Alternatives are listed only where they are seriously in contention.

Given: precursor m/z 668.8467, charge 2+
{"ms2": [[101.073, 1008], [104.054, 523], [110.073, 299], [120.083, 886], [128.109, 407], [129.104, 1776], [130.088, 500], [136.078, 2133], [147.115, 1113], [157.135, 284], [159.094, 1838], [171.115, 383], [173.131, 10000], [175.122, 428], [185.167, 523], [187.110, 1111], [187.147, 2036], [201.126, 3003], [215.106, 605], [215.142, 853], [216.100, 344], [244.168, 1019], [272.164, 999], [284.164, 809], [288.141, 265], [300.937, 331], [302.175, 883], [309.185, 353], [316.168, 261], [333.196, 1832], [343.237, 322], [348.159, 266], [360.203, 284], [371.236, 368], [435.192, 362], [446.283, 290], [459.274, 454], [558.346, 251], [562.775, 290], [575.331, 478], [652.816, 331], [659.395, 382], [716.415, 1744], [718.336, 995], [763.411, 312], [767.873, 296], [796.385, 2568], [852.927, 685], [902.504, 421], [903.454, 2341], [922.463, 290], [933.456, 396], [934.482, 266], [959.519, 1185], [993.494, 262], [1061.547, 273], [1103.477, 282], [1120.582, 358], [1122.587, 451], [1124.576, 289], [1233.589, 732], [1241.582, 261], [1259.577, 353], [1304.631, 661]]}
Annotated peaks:
ion	m/z
y1	175.122
y3	360.203
y4	459.274
y5	558.346
y6	659.395
y7	716.415
y8	902.504
y9	959.519
y10	1122.587
b2	215.106
b4	435.192
a2	187.110
immonium Y	136.078
immonium W	159.094
Rank 1: DVYGWGTVVANR
Confidence: 0.99
PTMs: none; Formula: C60H89N17O18; Error: +16.2 ppm; Cleavages seen: 9 of 11
Probably mixed in: TVTIGVMAGDKNEDEIWK/3 at m/z 669.35, with y1 147.115, b2 201.126, b3 302.175, y2 333.196, y3 446.283, y4 575.331, y8 1061.547, y10 1233.589, y11 1304.631

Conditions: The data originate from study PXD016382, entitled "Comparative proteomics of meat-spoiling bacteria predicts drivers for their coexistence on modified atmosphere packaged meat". Recorded for this sample: material: bacterial cells; medium: meat simulation medium; time: exponential growth phase. The digest was prepared with trypsin. Instrument and fragmentation method: Q Exactive HF-X, HCD.